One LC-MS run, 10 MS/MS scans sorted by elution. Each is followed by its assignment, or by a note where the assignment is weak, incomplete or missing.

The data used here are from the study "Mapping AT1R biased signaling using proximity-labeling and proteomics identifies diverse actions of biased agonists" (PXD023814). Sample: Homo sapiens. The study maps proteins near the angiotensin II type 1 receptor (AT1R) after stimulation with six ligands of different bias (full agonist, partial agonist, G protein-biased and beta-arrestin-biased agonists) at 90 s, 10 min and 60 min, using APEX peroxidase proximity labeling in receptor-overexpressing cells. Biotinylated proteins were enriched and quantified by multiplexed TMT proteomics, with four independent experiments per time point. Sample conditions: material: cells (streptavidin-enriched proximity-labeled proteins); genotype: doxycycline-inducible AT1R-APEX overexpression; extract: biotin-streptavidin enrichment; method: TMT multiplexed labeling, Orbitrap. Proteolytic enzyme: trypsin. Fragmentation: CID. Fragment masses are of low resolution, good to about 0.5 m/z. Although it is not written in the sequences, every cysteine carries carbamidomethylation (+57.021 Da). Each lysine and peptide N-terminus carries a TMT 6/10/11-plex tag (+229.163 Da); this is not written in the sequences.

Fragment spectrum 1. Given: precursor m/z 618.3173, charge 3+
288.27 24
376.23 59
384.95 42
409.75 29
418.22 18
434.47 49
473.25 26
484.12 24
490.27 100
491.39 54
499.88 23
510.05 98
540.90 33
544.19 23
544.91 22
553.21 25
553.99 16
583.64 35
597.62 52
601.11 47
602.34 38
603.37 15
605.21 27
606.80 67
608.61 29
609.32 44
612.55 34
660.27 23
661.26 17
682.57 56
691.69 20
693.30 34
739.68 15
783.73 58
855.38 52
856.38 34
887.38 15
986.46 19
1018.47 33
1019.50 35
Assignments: y1 at 376.23; y5 2+ at 418.22; y2-NH3 at 473.25; y2 at 490.27; y6 2+ at 499.88; b6 2+ at 510.05; b7-H2O 2+ at 544.19; b7 2+ at 553.21; p-H2O 3+ at 612.55; b9 2+ at 682.57; b5 at 855.38; b5 M+1 at 856.38; b6 at 1018.47
Candidate: EVSFYYSEENK, probability 0.99

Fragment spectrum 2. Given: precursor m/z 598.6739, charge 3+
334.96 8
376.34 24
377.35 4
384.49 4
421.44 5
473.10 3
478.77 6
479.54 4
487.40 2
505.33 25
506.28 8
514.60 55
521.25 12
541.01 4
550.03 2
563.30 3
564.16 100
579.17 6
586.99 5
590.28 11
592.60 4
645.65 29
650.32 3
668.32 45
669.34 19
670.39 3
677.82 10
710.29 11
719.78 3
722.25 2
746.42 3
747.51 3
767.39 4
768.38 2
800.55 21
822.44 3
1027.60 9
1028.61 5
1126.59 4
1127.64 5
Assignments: y1 at 376.34; y1 M+1 at 377.35; b6 2+ at 421.44; b7 2+ at 478.77; y2-H2O at 487.40; y2 at 505.33; y2 M+1 at 506.28; b8 2+ at 514.60; b9 2+ at 564.16; b10 2+ at 645.65; y3-H2O at 650.32; y3 at 668.32; y3 M+1 at 669.34; b11 2+ at 710.29; y11 2+ at 747.51; y4 at 767.39; y4 M+1 at 768.38; b8 at 1027.60; b8 M+1 at 1028.61; b9 at 1126.59
Candidate: ALIENADAVYEK, probability 0.90

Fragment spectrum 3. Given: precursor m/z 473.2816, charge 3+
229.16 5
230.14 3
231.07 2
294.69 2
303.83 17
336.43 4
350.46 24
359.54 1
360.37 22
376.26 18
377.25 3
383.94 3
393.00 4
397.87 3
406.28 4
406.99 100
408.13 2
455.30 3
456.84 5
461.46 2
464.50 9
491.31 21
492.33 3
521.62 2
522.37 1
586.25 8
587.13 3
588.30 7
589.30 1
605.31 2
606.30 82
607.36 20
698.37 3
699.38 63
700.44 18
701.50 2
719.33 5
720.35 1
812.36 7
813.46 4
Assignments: y3 2+ at 303.83; b4 2+ at 350.46; y4 2+ at 360.37; y1 at 376.26; y1 M+1 at 377.25; b5-H2O 2+ at 397.87; b5 2+ at 406.99; b6-H2O 2+ at 455.30; b6 2+ at 464.50; y2 at 491.31; y2 M+1 at 492.33; b3 at 586.25; b3 M+1 at 587.13; y3-H2O at 588.30; y3-H2O M+1 at 589.30; y3 at 606.30; y3 M+1 at 607.36; b4 at 699.38; b4 M+1 at 700.44; y4 at 719.33; y4 M+1 at 720.35; b5 at 812.36; b5 M+1 at 813.46
Candidate: IQDLIDDK, probability 0.99

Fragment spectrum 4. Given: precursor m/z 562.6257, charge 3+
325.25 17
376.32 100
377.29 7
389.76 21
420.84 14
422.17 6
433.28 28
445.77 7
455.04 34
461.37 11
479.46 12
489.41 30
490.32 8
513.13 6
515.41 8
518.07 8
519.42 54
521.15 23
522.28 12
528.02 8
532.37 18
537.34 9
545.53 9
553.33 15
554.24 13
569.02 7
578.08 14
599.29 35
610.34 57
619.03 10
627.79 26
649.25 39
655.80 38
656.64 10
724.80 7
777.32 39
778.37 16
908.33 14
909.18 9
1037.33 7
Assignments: y3 2+ at 325.25; y1 at 376.32; y1 M+1 at 377.29; b6-H2O 2+ at 445.77; y5 2+ or b6 2+ at 455.04; y2 at 489.41; y2 M+1 at 490.32; b7 2+ at 519.42; a3 at 521.15; b8 2+ at 599.29; y3 at 649.25; b9 2+ at 655.80; b5 at 777.32; b6 at 908.33; b6 M+1 at 909.18; b7 at 1037.33
Candidate: DGFEVMECIK, probability 0.99

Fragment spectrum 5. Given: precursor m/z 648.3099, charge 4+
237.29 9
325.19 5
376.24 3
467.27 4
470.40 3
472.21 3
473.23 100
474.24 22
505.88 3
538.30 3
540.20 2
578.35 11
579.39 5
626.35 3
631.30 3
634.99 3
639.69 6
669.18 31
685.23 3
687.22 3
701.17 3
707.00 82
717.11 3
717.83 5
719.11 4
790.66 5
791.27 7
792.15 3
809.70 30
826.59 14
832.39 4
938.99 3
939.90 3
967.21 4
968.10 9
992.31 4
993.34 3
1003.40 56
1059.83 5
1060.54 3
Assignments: y2 2+ at 237.29; y1 at 376.24; y8 2+ at 470.40; y2 at 473.23; y2 M+1 at 474.24; y9 2+ at 505.88; b8 2+ at 578.35; b12 2+ at 826.59; b15 2+ at 938.99; b7 at 992.31; b17 2+ at 1003.40
Candidate: DNDSESDYMFM[Oxidation]APGAGAIPK, probability 0.85; else DNDSESDYM[Oxidation]FMAPGAGAIPK, probability 0.05
The peaks do not settle the modification site.

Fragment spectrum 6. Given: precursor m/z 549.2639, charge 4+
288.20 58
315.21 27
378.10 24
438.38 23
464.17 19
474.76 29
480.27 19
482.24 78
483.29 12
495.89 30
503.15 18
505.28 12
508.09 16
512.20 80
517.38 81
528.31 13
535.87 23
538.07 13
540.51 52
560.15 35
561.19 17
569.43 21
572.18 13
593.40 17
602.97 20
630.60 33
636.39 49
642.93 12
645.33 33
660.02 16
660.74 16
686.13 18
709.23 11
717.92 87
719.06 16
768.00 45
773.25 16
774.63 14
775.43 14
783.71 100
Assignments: y2 at 288.20; b3 2+ at 315.21; b5 2+ at 438.38; b2-H2O at 464.17; b9 3+ at 474.76; b2 at 482.24; b2 M+1 at 483.29; b6 2+ at 495.89; b10 3+ at 517.38; y4-H2O at 528.31; b7 2+ at 569.43; y9 2+ at 602.97; b13 3+ at 636.39; b8 2+ at 642.93; y5 at 645.33; y10 2+ at 660.74; y11 2+ at 717.92; y6 at 773.25; y12 2+ at 783.71
Candidate: DHFMDDFFHQVEEIR, probability 0.90

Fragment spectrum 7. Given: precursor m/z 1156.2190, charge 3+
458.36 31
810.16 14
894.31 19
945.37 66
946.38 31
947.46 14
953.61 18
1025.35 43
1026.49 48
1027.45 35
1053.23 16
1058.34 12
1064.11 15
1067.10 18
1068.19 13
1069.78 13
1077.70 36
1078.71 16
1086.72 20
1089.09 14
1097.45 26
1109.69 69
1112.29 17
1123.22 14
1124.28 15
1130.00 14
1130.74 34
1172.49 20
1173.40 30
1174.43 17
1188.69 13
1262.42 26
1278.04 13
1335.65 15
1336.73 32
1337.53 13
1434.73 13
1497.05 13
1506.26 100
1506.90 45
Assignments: y4 at 458.36; b7 at 945.37; b7 M+1 at 946.38; y9 at 1025.35; y10 at 1172.49; y11 at 1335.65; y12 at 1434.73
Candidate: VGDTNDNPPM[Oxidation]FGQSVVEVYFPENNIPGER, probability 0.60; else anything else, probability 0.40

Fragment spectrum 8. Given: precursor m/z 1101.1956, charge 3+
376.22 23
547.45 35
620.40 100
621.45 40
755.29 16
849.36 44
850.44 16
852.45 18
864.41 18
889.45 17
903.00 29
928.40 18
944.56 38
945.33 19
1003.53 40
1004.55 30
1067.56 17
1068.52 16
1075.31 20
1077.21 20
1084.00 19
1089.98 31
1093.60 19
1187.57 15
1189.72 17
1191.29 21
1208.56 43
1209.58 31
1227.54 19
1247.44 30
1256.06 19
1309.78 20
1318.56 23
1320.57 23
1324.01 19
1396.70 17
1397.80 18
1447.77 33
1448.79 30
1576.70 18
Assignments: y1 at 376.22; y8 2+ at 547.45; y3 at 620.40; y3 M+1 at 621.45; y6 at 849.36; y6 M+1 at 850.44; b13 2+ at 852.45; y14 2+ at 864.41; b14 2+ at 903.00; y15 2+ at 928.40; b15-H2O 2+ at 944.56; b7 at 1003.53; b7 M+1 at 1004.55; y8 at 1093.60; y9 at 1208.56; y9 M+1 at 1209.58; b20 2+ at 1227.54; b9 at 1247.44; y10 at 1309.78; b10 at 1318.56; y11 at 1396.70; b11 at 1447.77; b11 M+1 at 1448.79
Candidate: GDPFQNDPFAEQQTTSTDPFGGDPFK, probability 0.90

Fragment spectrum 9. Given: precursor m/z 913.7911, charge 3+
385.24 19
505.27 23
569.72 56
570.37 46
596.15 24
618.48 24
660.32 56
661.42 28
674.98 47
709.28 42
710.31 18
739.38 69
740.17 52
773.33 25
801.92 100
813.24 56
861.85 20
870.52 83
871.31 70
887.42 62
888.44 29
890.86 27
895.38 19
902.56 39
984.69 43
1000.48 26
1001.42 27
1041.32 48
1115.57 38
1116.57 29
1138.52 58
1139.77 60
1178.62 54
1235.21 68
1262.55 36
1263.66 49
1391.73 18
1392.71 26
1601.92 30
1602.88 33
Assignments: y3 at 385.24; b6 2+ at 505.27; b7 2+ at 569.72; b3 at 596.15; b8 2+ at 618.48; y5 at 660.32; y5 M+1 at 661.42; b9 2+ at 674.98; b4 at 709.28; b4 M+1 at 710.31; b10 2+ at 739.38; y6 at 773.33; b11 2+ at 813.24; b12-NH3 2+ or b12-H2O 2+ at 861.85; b12 2+ at 870.52; y7 at 887.42; y7 M+1 at 888.44; b5 at 895.38; y8 at 1000.48; y9 at 1115.57; y9 M+1 at 1116.57; b7 at 1138.52; y10 at 1262.55; y11 at 1391.73; y13 at 1601.92; y13 M+1 at 1602.88
Candidate: NDHIWNEPLEFDINICDLPR, probability 0.90

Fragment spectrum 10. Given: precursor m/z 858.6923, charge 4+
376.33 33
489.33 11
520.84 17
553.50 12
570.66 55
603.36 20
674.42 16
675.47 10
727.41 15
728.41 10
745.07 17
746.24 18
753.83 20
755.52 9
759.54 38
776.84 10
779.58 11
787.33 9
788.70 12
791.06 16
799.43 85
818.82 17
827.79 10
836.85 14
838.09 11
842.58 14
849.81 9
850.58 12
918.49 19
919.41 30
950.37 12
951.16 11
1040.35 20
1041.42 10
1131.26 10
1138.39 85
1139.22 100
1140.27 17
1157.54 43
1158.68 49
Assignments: y1 at 376.33; y2 at 489.33; y3 at 603.36; y4 at 674.42; b5 at 727.41; y12 2+ at 745.07; y15 2+ at 918.49; y19 2+ at 1138.39; b9 at 1157.54
Candidate: EPVGDDESVPENVLSFDDLTADALANLK, probability 0.90